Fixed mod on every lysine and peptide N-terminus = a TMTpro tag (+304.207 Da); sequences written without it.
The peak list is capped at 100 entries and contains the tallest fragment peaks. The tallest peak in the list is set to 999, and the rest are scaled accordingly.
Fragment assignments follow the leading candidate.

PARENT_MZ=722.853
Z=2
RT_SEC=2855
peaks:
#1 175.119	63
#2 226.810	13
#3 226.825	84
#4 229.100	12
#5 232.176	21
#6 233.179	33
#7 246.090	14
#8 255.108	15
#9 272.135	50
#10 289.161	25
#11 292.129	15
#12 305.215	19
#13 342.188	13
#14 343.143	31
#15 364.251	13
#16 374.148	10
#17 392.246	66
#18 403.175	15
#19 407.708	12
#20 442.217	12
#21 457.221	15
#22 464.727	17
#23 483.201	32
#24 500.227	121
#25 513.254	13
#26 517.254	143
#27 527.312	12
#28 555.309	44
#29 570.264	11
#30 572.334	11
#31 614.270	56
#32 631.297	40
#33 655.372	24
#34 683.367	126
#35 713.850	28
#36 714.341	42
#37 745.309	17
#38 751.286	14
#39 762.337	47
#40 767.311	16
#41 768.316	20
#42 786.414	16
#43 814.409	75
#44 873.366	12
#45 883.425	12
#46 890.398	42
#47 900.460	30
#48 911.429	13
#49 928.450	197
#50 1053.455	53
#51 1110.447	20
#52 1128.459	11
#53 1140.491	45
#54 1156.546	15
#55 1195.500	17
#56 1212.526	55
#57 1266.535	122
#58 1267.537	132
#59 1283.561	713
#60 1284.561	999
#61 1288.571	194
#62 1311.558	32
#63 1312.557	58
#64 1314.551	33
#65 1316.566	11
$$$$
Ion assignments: 175.119 y1 +R, 289.161 y2 +N, 517.254 y4 +PM, 631.297 y5 +N, 762.337 y6 +M, 890.398 y7 +Q, 1053.455 y8 +Y, 392.246 b1 +S, 555.309 b2 +Y, 683.367 b3 +Q, 814.409 b4 +M, 928.450 b5 +N, 1156.546 b7 +PM, 272.135 y2-NH3, 403.175 y3-NH3, 500.227 y4-NH3, 614.270 y5-NH3, 745.309 y6-NH3, 873.366 y7-NH3, 911.429 b5-NH3, 364.251 a1, 527.312 a2, 655.372 a3, 786.414 a4, 900.460 a5, 713.850 precursor-H2O^2, 714.341 precursor-NH3^2, 343.143 int(MNP), 374.148 int(QMN), 305.215 tag ion
Best hit: SYQMNPMNR
Est. probability: 0.99
Explained intensity: 34%; Bond coverage: 7 of 8; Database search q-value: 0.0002; Order not shown by the fragments: P6-M7

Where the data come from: Peptides were generated by digestion with trypsin. Analysis was carried out on Orbitrap Fusion Lumos.